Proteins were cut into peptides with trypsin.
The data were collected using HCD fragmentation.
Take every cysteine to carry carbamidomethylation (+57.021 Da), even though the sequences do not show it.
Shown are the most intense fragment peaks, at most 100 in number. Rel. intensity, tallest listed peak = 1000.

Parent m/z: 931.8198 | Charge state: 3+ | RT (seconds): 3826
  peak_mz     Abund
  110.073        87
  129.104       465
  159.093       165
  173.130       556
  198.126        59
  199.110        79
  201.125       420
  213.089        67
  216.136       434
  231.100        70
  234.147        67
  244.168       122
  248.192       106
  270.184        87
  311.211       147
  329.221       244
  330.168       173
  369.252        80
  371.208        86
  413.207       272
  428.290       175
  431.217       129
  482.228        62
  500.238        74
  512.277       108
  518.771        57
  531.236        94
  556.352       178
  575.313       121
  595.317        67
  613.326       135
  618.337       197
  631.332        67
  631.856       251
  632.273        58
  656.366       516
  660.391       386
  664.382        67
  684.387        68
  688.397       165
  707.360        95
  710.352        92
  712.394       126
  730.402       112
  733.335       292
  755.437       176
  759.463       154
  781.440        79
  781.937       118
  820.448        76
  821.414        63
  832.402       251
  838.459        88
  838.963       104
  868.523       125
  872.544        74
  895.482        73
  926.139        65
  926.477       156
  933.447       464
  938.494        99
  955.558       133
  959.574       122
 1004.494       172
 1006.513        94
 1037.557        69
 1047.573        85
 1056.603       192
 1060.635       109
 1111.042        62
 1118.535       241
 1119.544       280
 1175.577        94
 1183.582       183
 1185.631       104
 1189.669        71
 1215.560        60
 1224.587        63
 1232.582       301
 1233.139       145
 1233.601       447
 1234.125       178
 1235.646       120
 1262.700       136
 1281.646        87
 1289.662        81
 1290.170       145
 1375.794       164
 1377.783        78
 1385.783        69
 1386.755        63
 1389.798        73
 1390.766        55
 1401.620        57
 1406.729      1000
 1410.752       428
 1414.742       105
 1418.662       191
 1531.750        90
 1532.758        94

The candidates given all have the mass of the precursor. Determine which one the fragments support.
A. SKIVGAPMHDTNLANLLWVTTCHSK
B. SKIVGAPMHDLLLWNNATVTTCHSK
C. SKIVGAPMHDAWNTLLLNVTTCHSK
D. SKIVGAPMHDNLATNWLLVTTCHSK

The answer is B.

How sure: 0.99
Peak assignments: y2 at 234.15 | y3 at 371.21 | y4 at 531.24 | y6 at 733.34 | y7 at 832.40 | y8 at 933.45 | y9 at 1004.49 | y10 at 1118.54 | y11 at 1232.58 | y12 at 1418.66 | y13 at 1531.75 | y19^2+ at 1119.54 | y21^2+ at 1183.58 | y23^2+ at 1289.66 | b2 at 216.14 | b3 at 329.22 | b4 at 428.29 | b6 at 556.35 | b10^2+ at 518.77 | b11^2+ at 575.31 | b12 at 1262.70 | b12^2+ at 631.86 | b13 at 1375.79 | b13^2+ at 688.40 | b14^2+ at 781.44 | b15^2+ at 838.46 | b16^2+ at 895.48 | y1-H2O at 129.10 | y11-NH3 at 1215.56 | y12-NH3 at 1401.62 | y19-NH3^2+ at 1111.04 | b2-H2O at 198.13 | b2-NH3 at 199.11 | b3-H2O at 311.21 | p-NH3^3+ at 926.14 | int IVG at 270.18 | int PMHDLL at 707.36 | imm H at 110.07 | imm W at 159.09 | b14^2+ isotope at 781.94 | b15^2+ isotope at 838.96 | p-NH3^3+ isotope at 926.48 | y23^2+ isotope at 1290.17 | y13 isotope at 1532.76